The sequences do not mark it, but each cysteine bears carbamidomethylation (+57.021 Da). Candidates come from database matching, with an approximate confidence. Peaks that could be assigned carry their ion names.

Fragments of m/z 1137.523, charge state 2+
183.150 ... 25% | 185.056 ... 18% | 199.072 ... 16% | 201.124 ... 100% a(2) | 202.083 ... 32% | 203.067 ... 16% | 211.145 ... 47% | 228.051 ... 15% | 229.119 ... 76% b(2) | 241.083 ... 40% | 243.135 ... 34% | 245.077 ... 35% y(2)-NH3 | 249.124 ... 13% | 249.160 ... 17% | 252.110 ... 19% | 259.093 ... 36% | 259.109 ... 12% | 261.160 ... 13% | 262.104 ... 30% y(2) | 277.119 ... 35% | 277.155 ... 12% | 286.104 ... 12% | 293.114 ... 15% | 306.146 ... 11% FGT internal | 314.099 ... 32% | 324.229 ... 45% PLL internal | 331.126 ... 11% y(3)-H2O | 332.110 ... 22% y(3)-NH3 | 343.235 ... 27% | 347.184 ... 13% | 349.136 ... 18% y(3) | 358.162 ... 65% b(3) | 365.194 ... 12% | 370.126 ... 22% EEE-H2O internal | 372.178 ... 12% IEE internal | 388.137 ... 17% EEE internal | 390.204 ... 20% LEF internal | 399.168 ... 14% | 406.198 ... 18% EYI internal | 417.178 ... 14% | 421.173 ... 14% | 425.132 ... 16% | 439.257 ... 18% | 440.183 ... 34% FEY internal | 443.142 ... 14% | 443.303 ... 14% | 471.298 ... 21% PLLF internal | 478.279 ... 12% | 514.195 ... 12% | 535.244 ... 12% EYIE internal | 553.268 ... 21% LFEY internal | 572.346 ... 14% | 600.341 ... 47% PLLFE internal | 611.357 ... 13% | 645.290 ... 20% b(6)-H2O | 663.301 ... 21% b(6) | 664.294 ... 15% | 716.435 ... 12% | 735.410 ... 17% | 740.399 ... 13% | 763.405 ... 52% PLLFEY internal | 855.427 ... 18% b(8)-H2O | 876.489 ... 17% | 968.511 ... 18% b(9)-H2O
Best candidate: DLEFGTPLLFEYIEEESNE
Confidence: very likely, 90%
Not ruled out: none close
Share of listed intensity explained: 51% | Bonds covered: 5 of 18 | Protein: Pseudaminic acid synthase (pseI, D5RFF8) | Protein's organism: Fusobacterium nucleatum | Observed mass: 2273.031 Da | Order taken from the database: D1-L2, F4-T6, P7-E16, N18-E19

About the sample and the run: Organism: Fusobacterium nucleatum subsp. nucleatum ATCC 23726. Sample details: strain: ATCC 23726; material: cells; genome: NZ_CP028109.1. Peptides were produced with trypsin as the protease. Acquired on Orbitrap Fusion with HCD.